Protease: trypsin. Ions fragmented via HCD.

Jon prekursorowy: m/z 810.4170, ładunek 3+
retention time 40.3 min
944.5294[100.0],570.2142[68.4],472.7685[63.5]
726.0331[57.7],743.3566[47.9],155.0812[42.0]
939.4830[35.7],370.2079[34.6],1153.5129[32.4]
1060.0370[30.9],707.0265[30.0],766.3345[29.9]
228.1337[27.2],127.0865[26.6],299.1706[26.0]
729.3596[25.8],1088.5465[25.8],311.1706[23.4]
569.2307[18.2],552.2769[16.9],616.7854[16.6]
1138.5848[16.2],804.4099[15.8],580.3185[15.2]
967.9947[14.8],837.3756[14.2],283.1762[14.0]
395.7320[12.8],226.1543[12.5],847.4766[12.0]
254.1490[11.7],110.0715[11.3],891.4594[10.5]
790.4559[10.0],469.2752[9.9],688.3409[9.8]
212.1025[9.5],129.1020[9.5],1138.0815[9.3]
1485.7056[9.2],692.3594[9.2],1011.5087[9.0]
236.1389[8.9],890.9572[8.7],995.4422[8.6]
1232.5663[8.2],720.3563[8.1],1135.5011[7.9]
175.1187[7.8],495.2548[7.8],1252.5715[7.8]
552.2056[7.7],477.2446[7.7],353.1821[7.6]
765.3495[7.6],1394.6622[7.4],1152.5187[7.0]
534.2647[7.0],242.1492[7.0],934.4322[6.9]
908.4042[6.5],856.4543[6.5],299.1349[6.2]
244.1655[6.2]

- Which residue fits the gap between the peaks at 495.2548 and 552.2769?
  The residue matching the gap of 57.0221 is glycine (G), residue mass 57.0215.

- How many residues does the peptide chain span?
  Residues: 27.

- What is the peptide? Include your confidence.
  1. GPVGPSGPPGKDGTSGHPGPIGPPGPR [99%]

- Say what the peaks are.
  110.0715 [immonium H], 127.0865 [a2], 155.0812 [b2], 175.1187 [y1], 226.1543 [a3], 236.1389 [b3-H2O], 254.1490 [b3], 283.1762 [a4], 299.1349 [int(GPSG)], 311.1706 [b4], 395.7320 [y8(2+)], 472.7685 [y10(2+)], 477.2446 [b6-H2O], 495.2548 [b6], 534.2647 [b7-H2O], 552.2769 [b7], 580.3185 [y6], 692.3594 [y15(2+)], 726.0331 [y24(3+)], 743.3566 [b17(2+)], 790.4559 [y8], 804.4099 [precursor-H2O(3+)], 847.4766 [y9], 890.9572 [y19(2+)], 891.4594 [y19(2+) isotope], 939.4830 [y20(2+)], 944.5294 [y10], 967.9947 [y21(2+)], 1011.5087 [y22(2+)], 1060.0370 [y23(2+)], 1088.5465 [y24(2+)], 1138.0815 [y25(2+)], 1138.5848 [y25(2+) isotope], 1485.7056 [b17]